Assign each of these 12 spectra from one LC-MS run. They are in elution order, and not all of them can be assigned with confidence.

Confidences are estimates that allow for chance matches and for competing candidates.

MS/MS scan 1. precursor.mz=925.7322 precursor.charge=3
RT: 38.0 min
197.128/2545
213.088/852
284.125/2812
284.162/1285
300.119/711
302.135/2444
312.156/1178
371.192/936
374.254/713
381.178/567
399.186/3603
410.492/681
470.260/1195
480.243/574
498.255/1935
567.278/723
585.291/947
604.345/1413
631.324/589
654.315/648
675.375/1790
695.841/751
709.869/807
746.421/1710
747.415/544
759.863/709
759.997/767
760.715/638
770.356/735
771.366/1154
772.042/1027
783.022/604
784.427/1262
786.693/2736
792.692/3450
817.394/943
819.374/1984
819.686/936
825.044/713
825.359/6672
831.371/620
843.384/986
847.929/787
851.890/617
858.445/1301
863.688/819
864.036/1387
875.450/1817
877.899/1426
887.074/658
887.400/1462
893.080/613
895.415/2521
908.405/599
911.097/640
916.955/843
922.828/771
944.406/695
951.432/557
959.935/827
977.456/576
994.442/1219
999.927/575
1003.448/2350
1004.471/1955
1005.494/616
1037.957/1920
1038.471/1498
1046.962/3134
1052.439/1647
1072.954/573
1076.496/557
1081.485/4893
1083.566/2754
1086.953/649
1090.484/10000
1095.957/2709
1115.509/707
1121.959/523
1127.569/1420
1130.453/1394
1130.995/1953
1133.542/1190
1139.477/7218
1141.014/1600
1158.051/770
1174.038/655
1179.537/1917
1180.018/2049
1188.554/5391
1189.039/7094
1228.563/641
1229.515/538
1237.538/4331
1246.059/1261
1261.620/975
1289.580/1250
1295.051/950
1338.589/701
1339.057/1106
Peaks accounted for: {"374.25": "y3+ +RAK", "604.35": "y5+ +TE", "675.38": "y6+ +A", "746.42": "y7+ +A", "875.45": "y8+ +E", "1133.54": "y10+ +EE", "567.28": "y10++", "1261.62": "y11+ +K", "631.32": "y11++", "695.84": "y12++ +E", "759.86": "y13++ +Q", "817.39": "y14++ +D", "944.41": "y16++ +SS[Phospho]", "1052.44": "y18++ +SE", "1095.96": "y19++ +S", "1139.48": "y20++ +S", "1237.54": "y22++ +PV", "825.36": "y22+++", "1295.05": "y23++ +D", "302.14": "b3+ +VSD", "399.19": "b4+ +P", "498.26": "b5+ +V", "585.29": "b6+ +S", "858.45": "y8-NH3+", "851.89": "y15-H3PO4++", "895.42": "y16-H3PO4++", "959.94": "y17-H3PO4++", "999.93": "y17-H2O++", "1003.45": "y18-H3PO4++", "1046.96": "y19-H3PO4++", "1086.95": "y19-H2O++", "1090.48": "y20-H3PO4++", "1130.45": "y20-H2O++", "1180.02": "y21-H2O++", "1188.55": "y22-H3PO4++", "1246.06": "y23-H3PO4++", "1289.58": "y24-H3PO4++", "284.13": "b3-H2O+", "381.18": "b4-H2O+", "480.24": "b5-H2O+", "654.32": "b7-H2O+", "371.19": "a4+", "470.26": "a5+", "893.08": "precursor-H3PO4+++", "197.13": "int. PV", "213.09": "int. DP", "284.16": "int. PVS", "300.12": "int. SDP", "312.16": "int. DPV"}
Top candidate: VSDPVSSSESS[Phospho]DQEKEEEAATERAK
Estimated probability: 80%
Competing matches: VSDPVSSSES[Phospho]SDQEKEEEAATERAK 15%
Positional isomers that this scan does not fully resolve.
From protein: Treacle protein (Tcof1, O08784)

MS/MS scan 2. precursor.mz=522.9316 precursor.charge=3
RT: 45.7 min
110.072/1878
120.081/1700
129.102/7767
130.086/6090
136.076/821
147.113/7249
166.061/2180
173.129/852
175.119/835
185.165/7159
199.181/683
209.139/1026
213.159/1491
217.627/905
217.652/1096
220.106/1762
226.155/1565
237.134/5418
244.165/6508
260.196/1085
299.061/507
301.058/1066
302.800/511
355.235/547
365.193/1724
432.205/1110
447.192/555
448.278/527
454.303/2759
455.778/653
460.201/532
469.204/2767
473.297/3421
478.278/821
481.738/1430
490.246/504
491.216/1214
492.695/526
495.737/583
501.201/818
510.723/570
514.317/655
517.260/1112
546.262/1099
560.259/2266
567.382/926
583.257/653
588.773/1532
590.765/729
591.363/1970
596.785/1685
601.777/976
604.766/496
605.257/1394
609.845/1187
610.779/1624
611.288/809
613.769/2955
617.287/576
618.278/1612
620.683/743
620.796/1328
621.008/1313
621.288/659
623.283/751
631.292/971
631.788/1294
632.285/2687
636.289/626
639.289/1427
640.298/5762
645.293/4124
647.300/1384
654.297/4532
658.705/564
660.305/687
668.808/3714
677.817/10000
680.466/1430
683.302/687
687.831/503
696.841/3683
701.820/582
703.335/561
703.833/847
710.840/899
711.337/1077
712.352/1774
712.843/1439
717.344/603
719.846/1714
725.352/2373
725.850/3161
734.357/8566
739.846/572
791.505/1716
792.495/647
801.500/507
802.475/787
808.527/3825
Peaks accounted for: {"147.11": "y1+ +K", "260.20": "y2+ +L", "448.28": "y4+ +TS", "620.80": "y11++", "677.82": "y12++ +N", "734.36": "y13++ +L", "213.16": "b2+ +VL", "129.10": "y1-H2O+", "130.09": "y1-NH3+", "668.81": "y12-H2O++", "725.35": "y13-H2O++", "725.85": "y13-NH3++", "185.17": "a2+", "517.26": "precursor-NH3+++"}
Top candidate: VLNGNQQVVETSLK and a calcium ion in place of two protons (+37.947 Da), position not fixed by the fragments
Estimated probability: 40%
Competing matches: none in contention

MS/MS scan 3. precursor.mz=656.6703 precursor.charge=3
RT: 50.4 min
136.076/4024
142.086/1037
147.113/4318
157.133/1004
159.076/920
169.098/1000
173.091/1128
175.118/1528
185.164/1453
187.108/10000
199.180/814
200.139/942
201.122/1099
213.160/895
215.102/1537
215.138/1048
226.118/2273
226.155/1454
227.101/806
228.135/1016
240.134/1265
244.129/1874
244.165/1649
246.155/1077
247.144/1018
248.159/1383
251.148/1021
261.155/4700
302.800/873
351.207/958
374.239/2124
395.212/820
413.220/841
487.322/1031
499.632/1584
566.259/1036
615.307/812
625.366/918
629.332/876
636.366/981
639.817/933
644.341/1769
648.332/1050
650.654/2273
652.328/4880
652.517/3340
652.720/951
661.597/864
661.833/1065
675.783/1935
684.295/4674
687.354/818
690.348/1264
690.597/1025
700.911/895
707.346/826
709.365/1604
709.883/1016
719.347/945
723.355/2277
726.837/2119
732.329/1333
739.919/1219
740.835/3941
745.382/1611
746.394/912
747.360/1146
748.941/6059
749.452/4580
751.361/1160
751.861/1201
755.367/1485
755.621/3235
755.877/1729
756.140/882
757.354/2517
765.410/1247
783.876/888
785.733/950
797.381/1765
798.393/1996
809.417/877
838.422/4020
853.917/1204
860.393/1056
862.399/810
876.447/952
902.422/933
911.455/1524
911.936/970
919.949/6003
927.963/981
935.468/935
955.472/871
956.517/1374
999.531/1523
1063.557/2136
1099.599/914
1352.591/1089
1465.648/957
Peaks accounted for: {"147.11": "y1+ +K", "261.16": "y2+ +N", "374.24": "y3+ +L", "487.32": "y4+ +L", "244.17": "y4++", "838.42": "y14++", "919.95": "y15++ +Y", "684.30": "b11++", "740.84": "b12++ +I", "797.38": "b13++ +L", "853.92": "b14++ +L", "244.13": "y2-NH3+", "675.78": "b11-NH3++", "732.33": "b12-NH3++", "902.42": "b15-NH3++", "650.65": "precursor-NH3+++", "136.08": "immonium Y"}
Top candidate: KYEEMREEASNILLNK isolated at M+1
Estimated probability: 99%
Competing matches: none in contention
Modified residues: none; Explained intensity: 28%; From protein: Unconventional myosin-If (Myo1f, P70248); Order taken from the database: E3-N11

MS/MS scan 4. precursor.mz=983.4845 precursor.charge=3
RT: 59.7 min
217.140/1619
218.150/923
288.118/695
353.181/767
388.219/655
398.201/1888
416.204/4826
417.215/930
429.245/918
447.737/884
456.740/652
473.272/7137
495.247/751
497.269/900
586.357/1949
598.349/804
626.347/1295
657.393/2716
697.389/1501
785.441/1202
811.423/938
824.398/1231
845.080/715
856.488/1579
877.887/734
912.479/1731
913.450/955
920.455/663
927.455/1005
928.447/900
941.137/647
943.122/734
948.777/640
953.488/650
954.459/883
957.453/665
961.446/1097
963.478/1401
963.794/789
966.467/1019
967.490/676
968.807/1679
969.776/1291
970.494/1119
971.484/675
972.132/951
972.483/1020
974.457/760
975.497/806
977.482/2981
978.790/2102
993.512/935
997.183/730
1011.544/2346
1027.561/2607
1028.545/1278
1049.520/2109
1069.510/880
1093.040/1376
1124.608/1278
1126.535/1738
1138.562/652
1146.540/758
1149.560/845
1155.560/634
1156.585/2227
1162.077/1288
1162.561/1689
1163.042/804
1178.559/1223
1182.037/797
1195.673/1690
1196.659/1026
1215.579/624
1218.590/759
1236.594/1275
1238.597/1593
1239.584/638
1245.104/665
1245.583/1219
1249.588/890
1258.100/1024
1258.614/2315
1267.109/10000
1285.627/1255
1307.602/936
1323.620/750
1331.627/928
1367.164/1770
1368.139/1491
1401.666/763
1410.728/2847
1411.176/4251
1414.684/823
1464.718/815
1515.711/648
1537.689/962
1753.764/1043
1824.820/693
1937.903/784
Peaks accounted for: {"218.15": "y2+ +AK", "473.27": "y5+ +GPT", "586.36": "y6+ +L", "657.39": "y7+ +A", "785.44": "y8+ +Q", "856.49": "y9+ +A", "1027.56": "y11+ +GN", "1156.59": "y12+ +E", "1307.60": "y13+ +E[Cation:Na]", "1537.69": "y15+ +TE", "1753.76": "y17+ +SE", "1824.82": "y18+ +A", "1937.90": "y19+ +L", "1069.51": "y21++ +TV", "1126.54": "y22++ +N", "1162.08": "y23++ +A", "1218.59": "y24++ +L", "1331.63": "y26++ +EP", "1367.16": "y27++ +A", "626.35": "b6+", "697.39": "b7+ +A", "811.42": "b8+ +N", "912.48": "b9+ +T", "456.74": "b9++", "1011.54": "b10+ +V", "1195.67": "b12+ +LA", "598.35": "b12++", "961.45": "b18++", "1146.54": "b22++", "1182.04": "b23++ +A", "1238.60": "b24++ +L", "1267.11": "b25++ +G", "1401.67": "b28++ +PTA", "953.49": "y10-NH3+", "398.20": "b4-H2O+", "495.25": "b5-H2O+", "447.74": "b9-H2O++", "497.27": "b10-H2O++", "1258.10": "b25-H2O++", "1258.61": "b25-NH3++", "977.48": "precursor-H2O+++", "288.12": "int. SAE"}
Top candidate: KSAEPLANTVLASETEEEGNAQALGPTAK plus a sodium ion in place of a proton (+21.982 Da), site not determined
Estimated probability: 90%
Competing matches: none in contention
From protein: Treacle protein (Tcof1, O08784)

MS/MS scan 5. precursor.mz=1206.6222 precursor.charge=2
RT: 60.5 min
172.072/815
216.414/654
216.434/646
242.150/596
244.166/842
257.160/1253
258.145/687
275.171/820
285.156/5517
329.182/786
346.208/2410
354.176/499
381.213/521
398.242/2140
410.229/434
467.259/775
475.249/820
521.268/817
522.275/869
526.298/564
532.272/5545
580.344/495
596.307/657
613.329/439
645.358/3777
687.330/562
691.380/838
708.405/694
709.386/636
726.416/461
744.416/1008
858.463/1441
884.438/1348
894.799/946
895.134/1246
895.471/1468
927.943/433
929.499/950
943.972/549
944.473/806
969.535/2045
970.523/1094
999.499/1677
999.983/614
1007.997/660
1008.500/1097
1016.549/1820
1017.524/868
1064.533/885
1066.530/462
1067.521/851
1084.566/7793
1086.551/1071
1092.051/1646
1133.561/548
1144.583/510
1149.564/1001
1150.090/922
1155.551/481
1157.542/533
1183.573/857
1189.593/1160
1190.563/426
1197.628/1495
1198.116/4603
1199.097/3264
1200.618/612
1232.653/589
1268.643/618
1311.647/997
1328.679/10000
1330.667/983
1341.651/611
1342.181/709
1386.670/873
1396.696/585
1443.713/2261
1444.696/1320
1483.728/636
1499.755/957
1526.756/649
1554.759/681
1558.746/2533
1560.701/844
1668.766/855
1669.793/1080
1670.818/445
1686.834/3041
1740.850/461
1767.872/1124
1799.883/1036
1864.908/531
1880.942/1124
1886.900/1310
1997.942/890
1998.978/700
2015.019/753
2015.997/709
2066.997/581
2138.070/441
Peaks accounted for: {"275.17": "y2+ +QK", "346.21": "y3+ +A", "475.25": "y4+ +E", "532.27": "y5+ +G", "645.36": "y6+ +L", "744.42": "y7+ +V", "858.46": "y8+ +N", "929.50": "y9+ +A", "1016.55": "y10+ +S", "1144.58": "y11+ +Q", "1328.68": "y13+ +PS", "1443.71": "y14+ +D", "1558.75": "y15+ +D", "1686.83": "y16+ +K", "1799.88": "y17+ +L", "943.97": "y18++ +S", "2015.02": "y19+ +Q", "1008.00": "y19++", "1064.53": "y20++ +I", "172.07": "b2+ +NG", "285.16": "b3+ +L", "398.24": "b4+ +I", "526.30": "b5+ +Q", "613.33": "b6+ +S", "726.42": "b7+ +L", "969.54": "b9+ +KD", "1084.57": "b10+ +D", "1268.64": "b12+ +PS", "1396.70": "b13+ +Q", "1483.73": "b14+ +S", "1554.76": "b15+ +A", "1767.87": "b17+ +NV", "884.44": "b17++", "1880.94": "b18+ +L", "2067.00": "b20+ +GE", "2138.07": "b21+ +A", "1133.56": "b22++ +Q", "258.15": "y2-NH3+", "329.18": "y3-NH3+", "999.50": "y10-NH3+", "1311.65": "y13-NH3+", "1669.79": "y16-NH3+", "1997.94": "y19-NH3+", "381.21": "b4-NH3+", "596.31": "b6-NH3+", "708.41": "b7-H2O+", "709.39": "b7-NH3+", "1067.52": "b10-NH3+", "257.16": "a3+", "1197.63": "precursor-H2O++", "1198.12": "precursor-NH3++", "242.15": "int. IQ", "944.47": "y18++ 13C", "1008.50": "y19++ 13C"}
Top candidate: NGLIQSLKDDPSQSANVLGEAQK
Estimated probability: 75%
Competing matches: none in contention

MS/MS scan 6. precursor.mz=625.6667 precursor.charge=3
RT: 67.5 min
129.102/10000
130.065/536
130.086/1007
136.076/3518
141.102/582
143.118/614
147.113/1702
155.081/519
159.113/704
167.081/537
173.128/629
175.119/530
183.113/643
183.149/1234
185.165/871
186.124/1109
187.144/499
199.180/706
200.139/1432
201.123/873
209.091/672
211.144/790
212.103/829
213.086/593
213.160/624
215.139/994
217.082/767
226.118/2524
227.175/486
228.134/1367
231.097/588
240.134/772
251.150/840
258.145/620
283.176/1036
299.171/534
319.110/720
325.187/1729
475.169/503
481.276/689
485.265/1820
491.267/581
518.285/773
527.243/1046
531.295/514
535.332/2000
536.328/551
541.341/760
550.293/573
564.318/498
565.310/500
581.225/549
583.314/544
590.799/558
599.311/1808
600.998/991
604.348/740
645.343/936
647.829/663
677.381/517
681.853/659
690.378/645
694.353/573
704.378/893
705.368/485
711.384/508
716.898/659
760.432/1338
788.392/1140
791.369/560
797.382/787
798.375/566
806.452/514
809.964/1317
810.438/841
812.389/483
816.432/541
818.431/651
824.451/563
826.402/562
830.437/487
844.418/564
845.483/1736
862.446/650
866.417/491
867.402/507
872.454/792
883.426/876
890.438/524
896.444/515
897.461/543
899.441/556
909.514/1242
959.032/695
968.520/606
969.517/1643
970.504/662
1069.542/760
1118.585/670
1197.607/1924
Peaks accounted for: {"215.14": "y2+ +VP", "806.45": "y8+", "258.15": "b2+ +KE", "899.44": "b8+", "1069.54": "b10+ +GL", "1197.61": "b11+ +Q", "599.31": "b11++", "647.83": "b12++ +P", "704.38": "b13++ +L", "240.13": "b2-H2O+", "590.80": "b11-NH3++"}
Top candidate: KEKPDSVDGLQPLVN[Ammonia-loss]GVP
Estimated probability: 35%
Competing matches: none in contention

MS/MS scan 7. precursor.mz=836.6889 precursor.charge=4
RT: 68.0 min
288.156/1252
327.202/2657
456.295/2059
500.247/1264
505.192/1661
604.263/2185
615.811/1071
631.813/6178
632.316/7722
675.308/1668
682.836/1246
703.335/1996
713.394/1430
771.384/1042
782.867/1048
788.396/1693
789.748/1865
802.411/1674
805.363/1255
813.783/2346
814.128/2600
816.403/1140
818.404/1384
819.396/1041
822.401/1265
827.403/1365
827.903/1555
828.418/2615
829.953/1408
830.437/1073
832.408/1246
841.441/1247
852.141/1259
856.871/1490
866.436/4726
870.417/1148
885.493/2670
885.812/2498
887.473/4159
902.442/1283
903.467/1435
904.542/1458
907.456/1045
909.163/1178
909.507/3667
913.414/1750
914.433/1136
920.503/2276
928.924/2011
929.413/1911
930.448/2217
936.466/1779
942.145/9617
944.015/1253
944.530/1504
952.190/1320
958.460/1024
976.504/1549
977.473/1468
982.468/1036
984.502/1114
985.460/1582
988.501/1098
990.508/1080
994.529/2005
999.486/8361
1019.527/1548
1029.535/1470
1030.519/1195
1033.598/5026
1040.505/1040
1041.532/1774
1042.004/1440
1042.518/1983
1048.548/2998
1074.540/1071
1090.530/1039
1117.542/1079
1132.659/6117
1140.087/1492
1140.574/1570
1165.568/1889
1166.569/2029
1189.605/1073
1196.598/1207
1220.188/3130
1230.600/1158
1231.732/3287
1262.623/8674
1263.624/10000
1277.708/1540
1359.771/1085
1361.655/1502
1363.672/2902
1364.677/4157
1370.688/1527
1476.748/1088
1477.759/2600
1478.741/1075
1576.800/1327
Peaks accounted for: {"904.54": "y8+", "1033.60": "y9+ +E", "1132.66": "y10+ +V", "1231.73": "y11+ +V", "1359.77": "y12+ +Q", "829.95": "y15++ +GNQ", "887.47": "y16++ +N[Deamidated]", "944.02": "y17++ +L", "1220.19": "y22++", "813.78": "y22+++", "885.49": "y24+++ +TN", "909.16": "y25+++ +A", "952.19": "y26+++ +E", "990.51": "y27+++ +D", "1019.53": "y28+++ +S", "1048.55": "y29+++ +S", "288.16": "b3+ +SLS", "1476.75": "y27-NH3++", "1262.62": "b24-NH3++", "327.20": "int. QVV", "456.30": "int. ISRV"}
Top candidate: SLSSDEATNPISRVLN[Deamidated]GNQQVVETSLKQTVK
Estimated probability: 85%
Competing matches: SLSSDEATNPISRVLNGN[Deamidated]QQVVETSLKQTVK 10%
Positional isomers that this scan does not fully resolve.
Modified residues: deamidation on N16; Explained intensity: 26%; From protein: FMR1-interacting protein NUFIP2 (Nufip2, Q5F2E7); Order taken from the database: S1-L2, T8-N9, P10-V14, G17-Q19, T24-K31

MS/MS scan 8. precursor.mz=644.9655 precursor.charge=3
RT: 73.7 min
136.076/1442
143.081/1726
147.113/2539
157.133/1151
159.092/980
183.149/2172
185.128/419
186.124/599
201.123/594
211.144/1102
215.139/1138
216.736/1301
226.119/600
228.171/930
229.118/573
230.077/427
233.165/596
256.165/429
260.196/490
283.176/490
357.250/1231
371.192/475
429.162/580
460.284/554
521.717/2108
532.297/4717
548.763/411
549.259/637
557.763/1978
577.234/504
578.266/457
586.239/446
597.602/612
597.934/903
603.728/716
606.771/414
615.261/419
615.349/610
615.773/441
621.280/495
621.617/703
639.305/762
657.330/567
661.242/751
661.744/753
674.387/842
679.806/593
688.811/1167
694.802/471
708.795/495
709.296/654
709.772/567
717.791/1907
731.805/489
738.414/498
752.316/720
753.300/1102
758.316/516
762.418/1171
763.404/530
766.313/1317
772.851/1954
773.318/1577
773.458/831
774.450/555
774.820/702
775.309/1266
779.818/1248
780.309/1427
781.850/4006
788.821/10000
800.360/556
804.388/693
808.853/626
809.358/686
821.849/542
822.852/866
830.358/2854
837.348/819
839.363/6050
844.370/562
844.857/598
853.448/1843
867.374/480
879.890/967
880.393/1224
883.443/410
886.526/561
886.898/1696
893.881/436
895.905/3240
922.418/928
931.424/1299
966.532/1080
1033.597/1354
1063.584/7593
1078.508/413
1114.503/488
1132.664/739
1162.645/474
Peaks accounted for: no ion series assigned
Top candidate: unidentified

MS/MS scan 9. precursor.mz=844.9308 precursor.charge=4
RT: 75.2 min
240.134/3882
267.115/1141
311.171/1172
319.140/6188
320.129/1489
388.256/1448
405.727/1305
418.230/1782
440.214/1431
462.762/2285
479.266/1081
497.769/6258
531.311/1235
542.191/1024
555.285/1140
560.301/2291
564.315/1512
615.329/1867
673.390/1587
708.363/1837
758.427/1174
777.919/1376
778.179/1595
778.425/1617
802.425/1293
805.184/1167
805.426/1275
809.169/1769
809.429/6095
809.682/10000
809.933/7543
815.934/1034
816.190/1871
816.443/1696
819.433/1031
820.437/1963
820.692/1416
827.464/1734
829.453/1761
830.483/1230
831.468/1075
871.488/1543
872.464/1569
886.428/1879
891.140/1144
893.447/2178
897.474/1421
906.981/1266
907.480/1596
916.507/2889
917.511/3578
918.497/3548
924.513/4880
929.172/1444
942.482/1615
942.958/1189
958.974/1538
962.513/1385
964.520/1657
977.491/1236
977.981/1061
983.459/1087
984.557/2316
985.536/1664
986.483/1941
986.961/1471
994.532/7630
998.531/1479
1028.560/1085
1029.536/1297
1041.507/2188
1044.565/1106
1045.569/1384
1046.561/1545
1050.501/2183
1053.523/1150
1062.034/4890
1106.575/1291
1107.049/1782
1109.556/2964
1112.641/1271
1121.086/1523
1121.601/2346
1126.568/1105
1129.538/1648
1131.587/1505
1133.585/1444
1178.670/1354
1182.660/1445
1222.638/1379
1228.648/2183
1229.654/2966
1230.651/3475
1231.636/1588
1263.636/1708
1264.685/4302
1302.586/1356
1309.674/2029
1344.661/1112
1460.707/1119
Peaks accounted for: {"388.26": "y3+ +LQK", "560.30": "y5+ +GD", "673.39": "y6+ +I", "405.73": "y7++ +H", "897.47": "y8+ +S", "994.53": "y9+ +P", "497.77": "y9++", "1109.56": "y10+ +D", "555.29": "y10++", "1222.64": "y11+ +L", "1309.67": "y12+ +S", "819.43": "y16++", "1062.03": "y21++", "708.36": "y21+++", "891.14": "y26+++", "777.92": "y30++++", "1126.57": "b10+", "942.48": "b18++", "977.98": "b19++ +A", "977.49": "y9-NH3+", "1053.52": "y21-NH3++", "1230.65": "y24-NH3++", "802.43": "b8-H3PO4+", "985.54": "b20-H3PO4++", "1231.64": "b24-H2O++", "820.44": "precursor-H3PO4++++", "820.69": "precursor-H3PO4++++ 13C"}
Top candidate: TS[Phospho]PQVLGHILKPGTTESGALSLDPSHIGDLQK
Estimated probability: 85%
Competing matches: T[Phospho]SPQVLGHILKPGTTESGALSLDPSHIGDLQK 5%
Positional isomers that this scan does not fully resolve.
Modified residues: phosphorylation on S2; Explained intensity: 28%; From protein: FMR1-interacting protein NUFIP2 (Nufip2, Q5F2E7); Order taken from the database: T1-S2, P3-L6, G7-L10, P12-E16, S17-G18, G28-D29, L30-K32

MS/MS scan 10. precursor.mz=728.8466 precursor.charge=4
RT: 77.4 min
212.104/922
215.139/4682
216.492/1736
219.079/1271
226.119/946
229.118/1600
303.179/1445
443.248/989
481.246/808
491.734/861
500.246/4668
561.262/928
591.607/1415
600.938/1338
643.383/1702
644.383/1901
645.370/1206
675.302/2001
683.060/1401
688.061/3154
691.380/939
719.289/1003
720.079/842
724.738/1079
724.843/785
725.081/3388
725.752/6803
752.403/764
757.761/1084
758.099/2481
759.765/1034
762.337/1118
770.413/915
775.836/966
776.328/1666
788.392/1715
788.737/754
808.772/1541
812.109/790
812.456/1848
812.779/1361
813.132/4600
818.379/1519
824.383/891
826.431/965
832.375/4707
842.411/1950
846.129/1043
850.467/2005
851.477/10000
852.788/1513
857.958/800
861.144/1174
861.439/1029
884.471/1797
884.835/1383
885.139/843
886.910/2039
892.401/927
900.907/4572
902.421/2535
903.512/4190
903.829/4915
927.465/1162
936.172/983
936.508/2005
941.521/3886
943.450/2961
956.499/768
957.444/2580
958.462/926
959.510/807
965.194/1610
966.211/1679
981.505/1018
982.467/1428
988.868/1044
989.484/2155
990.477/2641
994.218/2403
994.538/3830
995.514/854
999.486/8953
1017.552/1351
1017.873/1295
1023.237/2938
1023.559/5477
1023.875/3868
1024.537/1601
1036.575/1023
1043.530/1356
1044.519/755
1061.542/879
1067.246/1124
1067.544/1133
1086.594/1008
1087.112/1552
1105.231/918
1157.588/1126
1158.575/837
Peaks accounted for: {"303.18": "y2+ +QR", "561.26": "y4+ +EE", "675.30": "y5+ +N", "788.39": "y6+ +L", "902.42": "y7+ +N", "999.49": "y8+ +P", "500.25": "y8++", "719.29": "b11++", "775.84": "b12++ +I", "832.38": "b13++ +L", "900.91": "b14++ +H", "600.94": "b14+++", "957.44": "b15++ +L", "982.47": "y8-NH3+", "491.73": "y8-NH3++", "892.40": "b14-NH3++"}
Top candidate: FNKEQQNAFYEILHLPNLNEEQR and a calcium ion in place of two protons (+37.947 Da), position not fixed by the fragments
Estimated probability: 90%
Competing matches: none in contention
From protein: Immunoglobulin G-binding protein A (spa, P38507)

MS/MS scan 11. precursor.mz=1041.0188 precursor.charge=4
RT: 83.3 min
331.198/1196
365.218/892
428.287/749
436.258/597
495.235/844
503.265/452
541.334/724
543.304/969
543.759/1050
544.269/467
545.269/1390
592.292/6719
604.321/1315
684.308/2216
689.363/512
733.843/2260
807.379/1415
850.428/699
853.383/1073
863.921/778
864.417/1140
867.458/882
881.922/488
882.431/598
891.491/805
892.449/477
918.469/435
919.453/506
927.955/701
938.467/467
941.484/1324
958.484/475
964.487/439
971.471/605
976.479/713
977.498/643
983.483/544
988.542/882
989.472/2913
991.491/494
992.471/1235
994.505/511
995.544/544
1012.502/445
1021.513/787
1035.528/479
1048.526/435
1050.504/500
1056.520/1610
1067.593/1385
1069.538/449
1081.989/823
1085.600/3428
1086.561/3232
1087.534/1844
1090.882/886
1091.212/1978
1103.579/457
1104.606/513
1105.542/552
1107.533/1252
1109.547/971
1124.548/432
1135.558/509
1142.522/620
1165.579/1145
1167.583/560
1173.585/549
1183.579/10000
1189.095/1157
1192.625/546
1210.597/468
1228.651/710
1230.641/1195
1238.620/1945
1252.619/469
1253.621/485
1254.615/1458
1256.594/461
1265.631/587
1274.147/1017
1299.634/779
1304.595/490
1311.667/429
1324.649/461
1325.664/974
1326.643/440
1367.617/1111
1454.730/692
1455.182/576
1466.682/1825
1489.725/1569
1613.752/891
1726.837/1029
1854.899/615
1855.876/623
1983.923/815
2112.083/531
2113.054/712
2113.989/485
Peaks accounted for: {"331.20": "y3+ +PSK", "541.33": "y5+ +PL", "989.47": "y9+", "495.24": "y9++", "543.76": "y10++ +P", "1183.58": "y11+ +P", "592.29": "y11++", "1254.62": "y12+ +A", "1325.66": "y13+ +A", "503.27": "b4+", "604.32": "b5+ +T", "976.48": "b9+", "1107.53": "b10+ +M", "1367.62": "b12+ +ME", "684.31": "b12++", "1466.68": "b13+ +V", "733.84": "b13++", "1613.75": "b14+ +F", "807.38": "b14++", "1726.84": "b15+ +L", "863.92": "b15++", "1854.90": "b16+ +Q", "927.96": "b16++", "1983.92": "b17+ +E", "992.47": "b17++", "1056.52": "b18++ +K", "1189.10": "b21++ +PPA", "1238.62": "b22++ +V", "1274.15": "b23++ +A", "1324.65": "b24++ +T", "1489.73": "b28++", "891.49": "y9-H3PO4+", "971.47": "y9-H2O+", "988.54": "y10-H3PO4+", "1085.60": "y11-H3PO4+", "1165.58": "y11-H2O+", "543.30": "y11-H3PO4++", "919.45": "y19-H2O++", "958.48": "b9-H2O+", "545.27": "b10-H2O++", "983.48": "b17-H2O++", "1265.63": "b23-NH3++", "365.22": "int. PPAV", "436.26": "int. PPAVA", "864.42": "b15++ 13C"}
Top candidate: RQAFTPSSTMMEVFLQEKPPAVATSTAAPPPPSS[Phospho]PLPSK
Estimated probability: 80%
Competing matches: RQAFTPSSTMMEVFLQEKPPAVATSTAAPPPPS[Phospho]SPLPSK 20%
Positional isomers that this scan does not fully resolve.

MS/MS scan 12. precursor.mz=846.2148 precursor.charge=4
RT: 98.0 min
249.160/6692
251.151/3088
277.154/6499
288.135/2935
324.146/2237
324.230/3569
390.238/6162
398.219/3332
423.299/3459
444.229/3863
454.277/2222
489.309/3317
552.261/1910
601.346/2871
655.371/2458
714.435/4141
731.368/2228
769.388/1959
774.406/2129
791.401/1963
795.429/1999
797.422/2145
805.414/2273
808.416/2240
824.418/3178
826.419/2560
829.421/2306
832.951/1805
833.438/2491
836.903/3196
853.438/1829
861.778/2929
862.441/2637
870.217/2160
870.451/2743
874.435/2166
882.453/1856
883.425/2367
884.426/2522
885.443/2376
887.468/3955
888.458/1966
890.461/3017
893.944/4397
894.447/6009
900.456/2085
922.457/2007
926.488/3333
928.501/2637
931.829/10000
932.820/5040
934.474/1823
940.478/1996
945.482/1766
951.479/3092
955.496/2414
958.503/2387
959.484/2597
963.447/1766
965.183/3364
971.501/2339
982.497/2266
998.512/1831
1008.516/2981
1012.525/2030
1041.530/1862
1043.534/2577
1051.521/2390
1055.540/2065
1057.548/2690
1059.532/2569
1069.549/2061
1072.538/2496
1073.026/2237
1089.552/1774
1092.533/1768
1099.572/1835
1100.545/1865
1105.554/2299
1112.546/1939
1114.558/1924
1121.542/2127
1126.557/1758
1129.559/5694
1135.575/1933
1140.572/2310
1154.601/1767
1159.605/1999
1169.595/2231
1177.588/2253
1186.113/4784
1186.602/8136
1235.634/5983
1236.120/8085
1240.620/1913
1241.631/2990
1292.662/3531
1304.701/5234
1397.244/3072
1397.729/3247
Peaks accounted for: {"887.47": "y8+", "444.23": "y8++", "552.26": "y10++ +TD", "893.94": "y17++", "951.48": "y18++ +D", "1072.54": "y20++ +EL", "1129.56": "y21++ +N", "1186.11": "y22++ +I", "1235.63": "y23++ +V", "861.78": "y24+++ +I", "1397.24": "y26++ +PL", "931.83": "y26+++", "277.15": "b2+ +YI", "390.24": "b3+ +L", "489.31": "b4+ +V", "885.44": "y17-NH3++", "1177.59": "y22-NH3++", "249.16": "a2+", "324.23": "int. PLI", "423.30": "int. VPLI", "894.45": "y17++ 13C"}
Top candidate: YILVVPLIVINELDGLAKGQETDHRAGGYAR isolated at M+1
Estimated probability: 90%
Competing matches: none in contention
Modified residues: none; Explained intensity: 31%; From protein: Telomerase-binding protein EST1A (Smg6, P61406); Order taken from the database: Y1-I2, P6-L7, E12-L13, G15-E21, T22-D23, H24-R31

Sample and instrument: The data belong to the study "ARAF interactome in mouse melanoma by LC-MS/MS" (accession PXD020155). The sample comes from Mus musculus. Recorded for this sample: strain: NRAS-mutated mouse melanoma cells; material: cultured melanoma cells; medium: HAM F-12 with 10% fetal bovine serum; extract: anti-ARAF immunoprecipitation, on-bead tryptic digest. Proteolysis: trypsin. Acquired on Q Exactive HF-X with HCD.